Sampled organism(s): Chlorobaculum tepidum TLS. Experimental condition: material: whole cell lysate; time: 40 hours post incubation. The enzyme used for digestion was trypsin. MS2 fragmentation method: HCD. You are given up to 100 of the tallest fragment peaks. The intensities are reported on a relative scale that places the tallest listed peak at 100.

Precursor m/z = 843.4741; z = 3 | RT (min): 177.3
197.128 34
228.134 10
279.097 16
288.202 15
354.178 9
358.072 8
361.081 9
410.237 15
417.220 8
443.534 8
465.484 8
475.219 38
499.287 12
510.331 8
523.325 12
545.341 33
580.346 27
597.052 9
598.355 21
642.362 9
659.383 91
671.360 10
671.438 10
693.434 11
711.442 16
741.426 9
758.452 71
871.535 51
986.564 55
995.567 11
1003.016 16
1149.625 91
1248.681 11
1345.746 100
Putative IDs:
1. AVIGTGVILNGSTPVYDLVNGTVLR (confidence 99%)
Elemental formula: C113H190N30O35
Calculated monoisotopic mass: 2527.4010 Da
Matched intensity: 82%
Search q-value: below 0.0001
Source protein: 2,3,4,5-tetrahydropyridine-2,6-dicarboxylate N-succinyltransferase (dapD, Q8KAA7)
Organism: Chlorobaculum tepidum
Measured neutral mass: 2527.400 Da
Order not shown by the fragments: A1-G6, L9-T13, P14-V15, G21-V23, L24-R25
Fragment annotation:
ion	m/z
PV internal	197.13
LN internal	228.13
YD internal	279.10
y2	288.20
PVYD internal	475.22
b6	499.29
y5	545.34
b7-H2O	580.35
b7	598.36
y6-NH3	642.36
y6	659.38
b8-H2O	693.43
b8	711.44
y7-NH3	741.43
y7	758.45
y8	871.54
y9	986.56
y10	1149.63
y12	1345.75